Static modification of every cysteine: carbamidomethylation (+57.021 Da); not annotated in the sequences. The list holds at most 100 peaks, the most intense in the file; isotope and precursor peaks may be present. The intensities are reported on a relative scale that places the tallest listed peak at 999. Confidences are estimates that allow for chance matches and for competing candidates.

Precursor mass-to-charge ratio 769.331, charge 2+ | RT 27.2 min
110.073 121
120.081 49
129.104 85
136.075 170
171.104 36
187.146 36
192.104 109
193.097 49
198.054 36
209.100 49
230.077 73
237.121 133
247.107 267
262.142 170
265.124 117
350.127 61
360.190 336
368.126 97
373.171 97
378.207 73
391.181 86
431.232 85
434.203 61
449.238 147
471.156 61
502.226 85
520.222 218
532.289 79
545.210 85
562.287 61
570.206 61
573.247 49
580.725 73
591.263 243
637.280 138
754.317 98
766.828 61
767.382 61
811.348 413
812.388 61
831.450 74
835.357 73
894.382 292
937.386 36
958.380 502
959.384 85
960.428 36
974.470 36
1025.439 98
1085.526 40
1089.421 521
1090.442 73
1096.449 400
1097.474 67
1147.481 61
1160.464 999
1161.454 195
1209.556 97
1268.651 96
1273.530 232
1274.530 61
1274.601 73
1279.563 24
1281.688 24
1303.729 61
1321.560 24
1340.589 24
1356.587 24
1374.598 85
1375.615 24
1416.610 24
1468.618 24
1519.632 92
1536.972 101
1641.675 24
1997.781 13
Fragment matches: y1-H2O = 129.104 | imm Y = 136.075 | a2 = 237.121 | b2-H2O = 247.107 | y2 = 262.142 | b2 = 265.124 | b3-H2O = 360.190 | internal-M(ox)GY = 368.126 | y3-H2O = 373.171 | b3 = 378.207 | y3 = 391.181 | b4-H2O = 431.232 | b4 = 449.238 | y4 = 520.222 | y9++ = 545.210 | y5-H2O = 573.247 | y10++ = 580.725 | y5 = 591.263 | y11++ = 637.280 | y6 = 754.317 | y7 = 811.348 | y8-CH4SO = 894.382 | y8 = 958.380 | y8 M+1 = 959.384 | y9 = 1089.421 | b10 = 1147.481 | y10 = 1160.464 | y11 = 1273.530 | y11 M+1 = 1274.530 | y12-H2O = 1356.587 | y12 = 1374.598
Peptide candidates:
1. YTIAMM(ox)GYAEEDK - 0.99
Mods: oxidation on M6 | Formula: C66H100N14O24S2 | Share of listed intensity explained: 66% | Bond coverage: 11 of 12 | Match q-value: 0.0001

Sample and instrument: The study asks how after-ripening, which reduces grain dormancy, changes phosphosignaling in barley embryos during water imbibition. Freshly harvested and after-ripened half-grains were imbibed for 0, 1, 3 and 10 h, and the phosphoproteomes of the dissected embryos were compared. The digestion used trypsin. MS instrument: TripleTOF 5600.